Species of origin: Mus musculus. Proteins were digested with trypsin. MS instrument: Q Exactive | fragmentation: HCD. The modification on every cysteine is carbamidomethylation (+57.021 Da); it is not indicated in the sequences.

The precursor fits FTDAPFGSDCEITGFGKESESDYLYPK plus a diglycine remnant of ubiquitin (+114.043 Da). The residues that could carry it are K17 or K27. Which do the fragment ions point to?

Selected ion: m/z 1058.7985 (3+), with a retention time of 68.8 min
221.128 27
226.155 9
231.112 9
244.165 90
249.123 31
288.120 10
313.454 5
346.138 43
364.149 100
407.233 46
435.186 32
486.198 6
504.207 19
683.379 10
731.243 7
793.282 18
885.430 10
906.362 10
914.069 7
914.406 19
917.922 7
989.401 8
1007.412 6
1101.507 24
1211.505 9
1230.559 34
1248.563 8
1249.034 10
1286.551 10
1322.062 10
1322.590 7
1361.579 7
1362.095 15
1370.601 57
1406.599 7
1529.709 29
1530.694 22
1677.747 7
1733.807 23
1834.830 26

On the basis of y2 at 244.165, y3 at 407.233 and y10 at 1230.559, the site that fits is K17, not K27. K17 carries the modification: FTDAPFGSDCEITGFGK(gg)ESESDYLYPK.

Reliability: 99%
Marked peaks:
* 244.165 = y2
* 407.233 = y3
* 683.379 = y5
* 885.430 = y7
* 1101.507 = y9
* 1230.559 = y10
* 1529.709 = y12
* 1733.807 = y14
* 1834.830 = y15
* 917.922 = y15++
* 1248.563 = y21++
* 1322.062 = y22++
* 1370.601 = y23++
* 249.123 = b2
* 364.149 = b3
* 435.186 = b4
* 226.155 = y2-H2O
* 1211.505 = y20-NH3++
* 1361.579 = y23-H2O++
* 1362.095 = y23-NH3++
* 231.112 = b2-H2O
* 346.138 = b3-H2O
* 221.128 = a2
* 288.120 = internal-TDA
* 504.207 = internal-PFGSD